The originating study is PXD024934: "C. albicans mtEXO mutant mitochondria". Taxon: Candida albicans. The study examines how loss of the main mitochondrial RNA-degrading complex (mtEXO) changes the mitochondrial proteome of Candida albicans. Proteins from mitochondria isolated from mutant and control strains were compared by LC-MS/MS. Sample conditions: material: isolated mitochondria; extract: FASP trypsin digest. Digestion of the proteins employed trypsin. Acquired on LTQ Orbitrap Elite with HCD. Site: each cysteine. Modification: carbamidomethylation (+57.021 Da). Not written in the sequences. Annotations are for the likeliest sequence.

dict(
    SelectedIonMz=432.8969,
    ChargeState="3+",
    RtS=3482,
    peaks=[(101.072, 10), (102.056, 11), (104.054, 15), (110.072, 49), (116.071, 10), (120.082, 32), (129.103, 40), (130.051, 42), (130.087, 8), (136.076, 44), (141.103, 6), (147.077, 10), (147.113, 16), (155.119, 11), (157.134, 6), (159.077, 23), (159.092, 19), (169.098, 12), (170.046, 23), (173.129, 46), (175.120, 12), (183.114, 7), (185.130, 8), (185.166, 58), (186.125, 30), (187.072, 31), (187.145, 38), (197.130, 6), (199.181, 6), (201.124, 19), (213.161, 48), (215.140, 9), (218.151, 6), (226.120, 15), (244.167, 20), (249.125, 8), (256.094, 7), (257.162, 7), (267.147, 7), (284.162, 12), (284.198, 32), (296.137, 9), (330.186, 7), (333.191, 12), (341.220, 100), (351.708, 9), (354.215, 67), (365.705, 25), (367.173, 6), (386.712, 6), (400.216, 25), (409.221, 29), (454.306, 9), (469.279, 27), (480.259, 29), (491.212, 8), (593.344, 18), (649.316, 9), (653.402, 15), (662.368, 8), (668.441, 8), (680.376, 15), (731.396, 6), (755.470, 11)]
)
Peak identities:
ion	m/z
y1	147.077
b2	159.077
b3	296.137
b4	367.173
b5	480.259
b6	593.344
b7^2+	365.705
b8^2+	409.221
y1-17	130.051
y2-17	187.072
b8-18^2+	400.216
immonium Q	101.072
immonium H	110.072
immonium Y	136.076
What it could be:
#1 TGHALLHSLYGQ | 99%
Mods: none
Molecular formula: C58H89N17O17
Share of listed intensity explained: 27%
Cleavages seen: 8 of 11
Precursor neutral mass: 1295.669 Da
Cleavage: one end was not made by the enzyme